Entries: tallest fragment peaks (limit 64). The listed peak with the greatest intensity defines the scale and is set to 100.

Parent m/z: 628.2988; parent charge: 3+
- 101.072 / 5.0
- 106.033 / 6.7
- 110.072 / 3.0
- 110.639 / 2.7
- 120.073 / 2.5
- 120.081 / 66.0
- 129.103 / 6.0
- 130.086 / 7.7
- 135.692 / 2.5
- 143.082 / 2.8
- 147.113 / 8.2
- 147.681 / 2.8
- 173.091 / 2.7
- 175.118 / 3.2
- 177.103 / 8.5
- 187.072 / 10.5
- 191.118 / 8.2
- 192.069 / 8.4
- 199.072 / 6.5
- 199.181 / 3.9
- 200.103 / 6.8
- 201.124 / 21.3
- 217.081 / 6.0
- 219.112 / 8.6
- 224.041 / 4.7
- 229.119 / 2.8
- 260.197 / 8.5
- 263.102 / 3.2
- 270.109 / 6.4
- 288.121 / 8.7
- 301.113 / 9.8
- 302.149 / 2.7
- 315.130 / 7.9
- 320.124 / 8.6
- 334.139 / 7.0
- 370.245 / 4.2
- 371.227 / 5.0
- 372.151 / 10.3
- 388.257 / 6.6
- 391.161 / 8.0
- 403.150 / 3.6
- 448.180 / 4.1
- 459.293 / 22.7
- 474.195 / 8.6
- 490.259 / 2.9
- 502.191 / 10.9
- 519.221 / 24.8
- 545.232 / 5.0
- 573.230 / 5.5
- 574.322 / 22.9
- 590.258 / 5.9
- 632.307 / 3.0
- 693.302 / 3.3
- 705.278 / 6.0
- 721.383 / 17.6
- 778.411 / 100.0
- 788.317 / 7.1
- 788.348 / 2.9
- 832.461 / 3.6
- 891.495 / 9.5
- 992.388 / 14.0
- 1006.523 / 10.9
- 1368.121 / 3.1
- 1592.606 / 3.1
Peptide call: FADNAADTADIGFDAQLK
Estimated confidence: 0.99
Not ruled out: none
Modified residues: none
Species: Bacillus subtilis
Observed mass: 1881.875 Da
Identified fragments:
Q immonium: 101.072
F immonium: 120.081
y1-H2O+: 129.103
y1-NH3+: 130.086
internal AA: 143.082
y1+: 147.113
internal TA: 173.091
internal AD: 187.072
a2+: 191.118
internal DT-H2O: 199.072
internal AQ: 200.103
internal DI-CO: 201.124
internal DT: 217.081
b2+: 219.112
internal DI: 229.119
y2+: 260.197
internal FD: 263.102
internal ADT-H2O: 270.109
internal ADT: 288.121
internal ADN: 301.113
internal DAQ: 315.130
internal GFD: 320.124
b3+: 334.139
y3-H2O+: 370.245
y3-NH3+: 371.227
internal ADNA: 372.151
y3+: 388.257
internal GFDA: 391.161
internal DTAD: 403.150
b4+: 448.180
y4+: 459.293
b5-NH3+: 502.191
b5+: 519.221
b6-NH3+: 573.230
y5+: 574.322
b6+: 590.258
b7+: 705.278
y6+: 721.383
y7+: 778.411
b8-H2O+: 788.317
y8+: 891.495
b10+: 992.388
y9+: 1006.523

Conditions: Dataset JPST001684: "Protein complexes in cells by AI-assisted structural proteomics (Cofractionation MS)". Taxonomy: Bacillus subtilis subsp. subtilis str. 168. Sample conditions: strain: 168. The protease used was trypsin. The data come from Q Exactive.